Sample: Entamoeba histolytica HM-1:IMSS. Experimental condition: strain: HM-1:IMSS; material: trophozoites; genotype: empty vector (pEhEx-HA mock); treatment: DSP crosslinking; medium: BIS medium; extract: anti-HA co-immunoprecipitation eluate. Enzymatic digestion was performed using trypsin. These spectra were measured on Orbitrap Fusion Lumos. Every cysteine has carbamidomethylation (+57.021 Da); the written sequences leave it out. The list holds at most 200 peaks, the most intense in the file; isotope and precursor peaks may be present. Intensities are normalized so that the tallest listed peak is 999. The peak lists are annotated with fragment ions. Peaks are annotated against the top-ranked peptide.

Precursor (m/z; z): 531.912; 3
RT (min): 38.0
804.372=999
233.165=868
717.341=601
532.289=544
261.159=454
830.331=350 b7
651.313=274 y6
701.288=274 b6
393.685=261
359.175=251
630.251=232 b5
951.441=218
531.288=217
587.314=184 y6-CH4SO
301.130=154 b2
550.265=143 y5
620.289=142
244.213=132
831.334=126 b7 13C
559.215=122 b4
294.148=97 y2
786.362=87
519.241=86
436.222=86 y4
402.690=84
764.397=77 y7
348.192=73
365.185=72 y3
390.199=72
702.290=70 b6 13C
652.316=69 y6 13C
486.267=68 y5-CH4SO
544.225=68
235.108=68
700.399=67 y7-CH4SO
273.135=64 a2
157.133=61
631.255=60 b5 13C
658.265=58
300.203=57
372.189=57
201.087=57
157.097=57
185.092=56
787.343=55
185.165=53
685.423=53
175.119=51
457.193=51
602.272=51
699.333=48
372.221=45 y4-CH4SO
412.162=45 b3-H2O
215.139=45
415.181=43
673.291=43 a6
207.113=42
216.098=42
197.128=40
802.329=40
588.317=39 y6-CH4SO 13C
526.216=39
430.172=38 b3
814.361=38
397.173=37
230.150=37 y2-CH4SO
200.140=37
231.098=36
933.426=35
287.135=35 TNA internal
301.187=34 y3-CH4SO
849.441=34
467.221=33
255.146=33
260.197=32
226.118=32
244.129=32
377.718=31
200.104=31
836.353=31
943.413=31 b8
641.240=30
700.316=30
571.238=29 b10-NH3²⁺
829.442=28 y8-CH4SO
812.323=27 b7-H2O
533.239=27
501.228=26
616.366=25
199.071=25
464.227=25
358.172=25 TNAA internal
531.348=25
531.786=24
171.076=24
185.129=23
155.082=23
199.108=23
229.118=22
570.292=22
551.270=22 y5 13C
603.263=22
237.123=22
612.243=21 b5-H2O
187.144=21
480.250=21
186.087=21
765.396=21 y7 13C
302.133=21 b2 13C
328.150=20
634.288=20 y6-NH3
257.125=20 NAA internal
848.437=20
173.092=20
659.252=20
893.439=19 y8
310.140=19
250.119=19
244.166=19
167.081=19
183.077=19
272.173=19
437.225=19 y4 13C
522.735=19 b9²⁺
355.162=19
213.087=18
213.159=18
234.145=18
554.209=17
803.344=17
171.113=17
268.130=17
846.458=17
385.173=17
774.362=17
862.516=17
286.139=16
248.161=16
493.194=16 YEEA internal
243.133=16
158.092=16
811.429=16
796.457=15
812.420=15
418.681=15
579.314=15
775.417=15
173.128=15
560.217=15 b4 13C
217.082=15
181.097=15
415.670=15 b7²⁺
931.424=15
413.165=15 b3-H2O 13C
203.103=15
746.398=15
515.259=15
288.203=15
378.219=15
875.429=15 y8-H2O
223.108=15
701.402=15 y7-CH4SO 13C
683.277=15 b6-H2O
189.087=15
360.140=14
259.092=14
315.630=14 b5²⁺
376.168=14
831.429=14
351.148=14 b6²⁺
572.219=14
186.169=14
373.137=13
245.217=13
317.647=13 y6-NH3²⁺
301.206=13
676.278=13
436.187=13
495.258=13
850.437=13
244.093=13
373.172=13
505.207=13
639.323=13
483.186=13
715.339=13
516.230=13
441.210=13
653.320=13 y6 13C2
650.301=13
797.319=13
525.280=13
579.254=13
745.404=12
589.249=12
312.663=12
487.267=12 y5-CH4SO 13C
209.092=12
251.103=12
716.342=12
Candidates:
1. HYEEAAEITNAAM(ox)K, 0.99
PTMs: oxidation on M13; Elemental formula: C67H104N18O25S; Calculated mass: 1592.7141 Da; Backbone bonds with an ion: 11 of 13; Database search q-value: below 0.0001; Organism: Entamoeba histolytica; Observed mass: 1592.714 Da; Residues whose order the peaks leave open: H1-Y2, M13-K14
Probable co-eluting peptide: LFSPTEENK, charge 2, m/z 532.77; its peaks: b2 261.159, b3 348.192, y3 390.199, y4 519.241, y5 620.289, y6 717.341, b7 804.372, y8 951.441